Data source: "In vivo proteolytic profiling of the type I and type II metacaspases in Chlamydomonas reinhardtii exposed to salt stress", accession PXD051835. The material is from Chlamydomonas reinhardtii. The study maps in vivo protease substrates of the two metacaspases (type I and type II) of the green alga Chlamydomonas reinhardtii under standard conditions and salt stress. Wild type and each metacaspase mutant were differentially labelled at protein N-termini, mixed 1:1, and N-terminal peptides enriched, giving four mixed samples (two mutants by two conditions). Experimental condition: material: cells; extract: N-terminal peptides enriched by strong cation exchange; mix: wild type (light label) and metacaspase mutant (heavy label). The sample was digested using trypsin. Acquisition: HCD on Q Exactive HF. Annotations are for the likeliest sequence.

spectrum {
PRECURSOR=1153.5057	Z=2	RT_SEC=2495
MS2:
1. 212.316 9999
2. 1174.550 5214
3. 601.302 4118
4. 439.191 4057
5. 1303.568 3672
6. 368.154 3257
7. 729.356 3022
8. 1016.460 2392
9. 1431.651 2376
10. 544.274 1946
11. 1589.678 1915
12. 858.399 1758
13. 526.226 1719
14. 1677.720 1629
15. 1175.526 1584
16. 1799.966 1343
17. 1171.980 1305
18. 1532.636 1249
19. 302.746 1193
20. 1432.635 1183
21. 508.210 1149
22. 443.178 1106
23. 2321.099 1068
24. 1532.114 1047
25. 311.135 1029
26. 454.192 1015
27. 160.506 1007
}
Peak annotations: 1174.550 -> y14, 601.302 -> y7, 439.191 -> b5-NH3, 1303.568 -> y15, 368.154 -> b4-NH3, 729.356 -> y9, 1016.460 -> y12, 1431.651 -> y17, 544.274 -> y6, 1589.678 -> y19, 858.399 -> y10, 526.226 -> b6-NH3, 311.135 -> b3-NH3
Candidate peptides:
  QQAGASSSGTGAEGTGTEGAGPGSGAR [probable, 90%]
PTMs: none; Chemical formula: C88H144N32O41; Monoisotopic mass: 2305.0167 Da; Error: -8.6 ppm; Bond coverage: 9 of 26; Species: Chlamydomonas reinhardtii; Order taken from the database: Q1-S8, G9-T10, G11-A12, G14-T15, G16-T17, G19-A20, P22-R27